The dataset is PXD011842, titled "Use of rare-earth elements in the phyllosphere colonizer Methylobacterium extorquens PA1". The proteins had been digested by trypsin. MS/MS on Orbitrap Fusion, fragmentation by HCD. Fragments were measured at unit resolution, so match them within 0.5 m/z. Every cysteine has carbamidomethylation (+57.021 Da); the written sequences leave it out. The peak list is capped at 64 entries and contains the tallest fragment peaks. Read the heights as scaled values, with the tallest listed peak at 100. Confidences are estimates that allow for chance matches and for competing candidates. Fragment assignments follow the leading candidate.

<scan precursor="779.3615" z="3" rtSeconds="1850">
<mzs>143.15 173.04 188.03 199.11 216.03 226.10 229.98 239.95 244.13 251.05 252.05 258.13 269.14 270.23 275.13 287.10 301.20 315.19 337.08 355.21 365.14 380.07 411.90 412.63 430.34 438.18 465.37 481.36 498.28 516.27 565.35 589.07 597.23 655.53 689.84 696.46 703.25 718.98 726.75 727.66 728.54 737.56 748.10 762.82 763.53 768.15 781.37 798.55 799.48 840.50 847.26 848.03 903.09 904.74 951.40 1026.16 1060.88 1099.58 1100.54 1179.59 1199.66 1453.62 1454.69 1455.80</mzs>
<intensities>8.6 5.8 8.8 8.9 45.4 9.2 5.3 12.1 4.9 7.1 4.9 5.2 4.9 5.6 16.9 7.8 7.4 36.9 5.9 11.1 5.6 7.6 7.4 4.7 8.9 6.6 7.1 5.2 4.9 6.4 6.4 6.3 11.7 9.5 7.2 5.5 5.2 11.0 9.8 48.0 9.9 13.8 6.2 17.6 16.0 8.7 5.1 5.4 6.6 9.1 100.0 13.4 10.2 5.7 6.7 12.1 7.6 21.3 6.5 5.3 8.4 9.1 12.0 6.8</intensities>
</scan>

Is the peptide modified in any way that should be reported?
Modifications to report: none.

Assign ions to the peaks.
m/z 275.13: y2 +QK
m/z 655.53: y6
m/z 840.50: y8 +NA
m/z 1099.58: y11 +GAM
m/z 1453.62: y15
m/z 727.66: y15(2+)
m/z 762.82: y16(2+) +A
m/z 798.55: y17(2+) +A
m/z 847.26: y18(2+) +P
m/z 216.03: b2 +NT
m/z 287.10: b3 +A
m/z 516.27: b6 +GGD
m/z 258.13: y2-NH3
m/z 199.11: b2-NH3
m/z 269.14: b3-H2O
m/z 270.23: b3-NH3
m/z 498.28: b6-H2O
m/z 188.03: a2
m/z 1100.54: y11 M+1

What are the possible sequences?
NTAGGDQPAAPGTVGAMNAAGHDQK
Conf.: confident

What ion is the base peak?
That peak, m/z 847.26, is y18(2+): the last 18 residues (PAAPGTVGAMNAAGHDQK), charge 2+.

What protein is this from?
Exopolysaccharide production protein YjbE (BK022_15175, A0A1S1P7Y3), residues 94 to 118.

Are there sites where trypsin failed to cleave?
Count: 0.